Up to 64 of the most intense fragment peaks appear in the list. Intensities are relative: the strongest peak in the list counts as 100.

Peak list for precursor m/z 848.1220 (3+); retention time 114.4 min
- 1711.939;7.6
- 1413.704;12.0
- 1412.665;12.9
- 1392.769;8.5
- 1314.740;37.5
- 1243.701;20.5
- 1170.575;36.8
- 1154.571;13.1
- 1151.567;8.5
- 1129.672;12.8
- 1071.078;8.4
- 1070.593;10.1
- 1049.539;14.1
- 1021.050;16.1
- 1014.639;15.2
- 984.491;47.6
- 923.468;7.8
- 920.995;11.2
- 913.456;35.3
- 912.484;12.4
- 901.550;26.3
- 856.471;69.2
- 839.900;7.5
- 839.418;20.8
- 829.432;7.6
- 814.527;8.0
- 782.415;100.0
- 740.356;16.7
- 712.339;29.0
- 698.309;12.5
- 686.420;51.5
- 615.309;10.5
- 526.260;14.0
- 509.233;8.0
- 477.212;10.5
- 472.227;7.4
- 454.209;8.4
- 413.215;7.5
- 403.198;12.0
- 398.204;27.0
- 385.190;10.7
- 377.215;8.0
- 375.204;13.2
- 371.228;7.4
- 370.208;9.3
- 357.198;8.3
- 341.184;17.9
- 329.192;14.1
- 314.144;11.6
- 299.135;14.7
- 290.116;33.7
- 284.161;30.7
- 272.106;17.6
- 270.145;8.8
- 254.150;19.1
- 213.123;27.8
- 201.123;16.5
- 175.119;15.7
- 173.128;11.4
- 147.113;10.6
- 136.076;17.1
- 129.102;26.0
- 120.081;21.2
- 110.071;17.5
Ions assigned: 175.119 -> y1; 272.106 -> b3-H2O; 290.116 -> b3; 299.135 -> PSN internal; 371.228 -> GTLV internal; 375.204 -> a4; 377.215 -> y3; 385.190 -> b4-H2O; 398.204 -> PSNV internal; 403.198 -> b4; 686.420 -> y6; 856.471 -> y16++; 901.550 -> y8; 912.484 -> y17-NH3++; 920.995 -> y17++; 1014.639 -> y9; 1021.050 -> y19++; 1070.593 -> y20++; 1243.701 -> y11; 1314.740 -> y12; 1413.704 -> b14; 1711.939 -> y16
Proposed peptides: {"MGTLVSLEPSNVANDISKPVLTTR": "99%"}
Elemental formula: C109H188N30O37S
Theoretical neutral mass: 2541.3472 Da
Bonds covered: 13 of 23
Neutral mass: 2541.344 Da
Order not fixed by the main ion series: M1-T3, S6-L7, P9-V12, S17-K18, P19-L21

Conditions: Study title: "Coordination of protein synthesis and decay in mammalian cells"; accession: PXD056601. Organism: Mus musculus. Enzyme: trypsin. The mass spectrometer used was Orbitrap Exploris 480, with HCD as the fragmentation method.